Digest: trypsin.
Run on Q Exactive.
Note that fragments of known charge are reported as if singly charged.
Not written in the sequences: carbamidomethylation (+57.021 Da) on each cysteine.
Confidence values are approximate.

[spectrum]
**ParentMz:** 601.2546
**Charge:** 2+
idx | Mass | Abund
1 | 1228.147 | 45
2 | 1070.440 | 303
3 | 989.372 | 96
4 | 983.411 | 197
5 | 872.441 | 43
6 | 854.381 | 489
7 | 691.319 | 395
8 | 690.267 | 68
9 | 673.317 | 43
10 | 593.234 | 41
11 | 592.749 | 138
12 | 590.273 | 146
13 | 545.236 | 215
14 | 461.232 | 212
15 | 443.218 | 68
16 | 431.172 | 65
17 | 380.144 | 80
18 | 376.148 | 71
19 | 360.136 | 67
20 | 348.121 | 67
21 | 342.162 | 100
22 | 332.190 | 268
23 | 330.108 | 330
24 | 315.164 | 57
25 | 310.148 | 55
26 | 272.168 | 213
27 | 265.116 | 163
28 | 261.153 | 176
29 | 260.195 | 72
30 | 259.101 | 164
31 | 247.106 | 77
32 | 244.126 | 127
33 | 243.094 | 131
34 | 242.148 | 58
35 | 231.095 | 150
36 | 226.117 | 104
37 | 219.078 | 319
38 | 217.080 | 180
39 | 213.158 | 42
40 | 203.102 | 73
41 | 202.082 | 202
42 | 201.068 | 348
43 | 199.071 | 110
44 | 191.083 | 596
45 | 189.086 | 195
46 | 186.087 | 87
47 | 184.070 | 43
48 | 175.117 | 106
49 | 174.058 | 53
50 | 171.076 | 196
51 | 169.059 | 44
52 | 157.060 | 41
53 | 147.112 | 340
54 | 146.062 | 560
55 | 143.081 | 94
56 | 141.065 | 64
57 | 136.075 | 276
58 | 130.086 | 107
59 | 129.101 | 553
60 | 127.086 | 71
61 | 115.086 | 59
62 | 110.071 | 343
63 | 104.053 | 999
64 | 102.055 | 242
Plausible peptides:
- MSEYTEEANK [99%]
Mods: none | Molecular formula: C49H76N12O21S | Mass error: -1.8 ppm | Explained intensity: 64% | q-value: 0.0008 | Neutral mass: 1200.495 Da | Order taken from the database: M1-S2
Matched peaks: y1 +K at 147.11, y2 +N at 261.15, y3 +A at 332.19, y4 +E at 461.23, y5 +E at 590.27, y6 +T at 691.32, y7 +Y at 854.38, b2 +MS at 219.08, b3 +E at 348.12, y1-H2O at 129.10, y1-NH3 at 130.09, y2-NH3 at 244.13, y3-NH3 at 315.16, y4-H2O at 443.22, b2-H2O at 201.07, b3-H2O at 330.11, a2 at 191.08, internal-AN at 186.09, internal-SE-CO at 189.09, internal-SE-H2O at 199.07, internal-TE-CO at 203.10, internal-SE at 217.08, internal-TE at 231.10, internal-YT-H2O at 247.11, internal-YT at 265.12, internal-TEE at 360.14, internal-SEY at 380.14, internal-TEEA at 431.17, imm E at 102.06, imm M at 104.05, imm Y at 136.08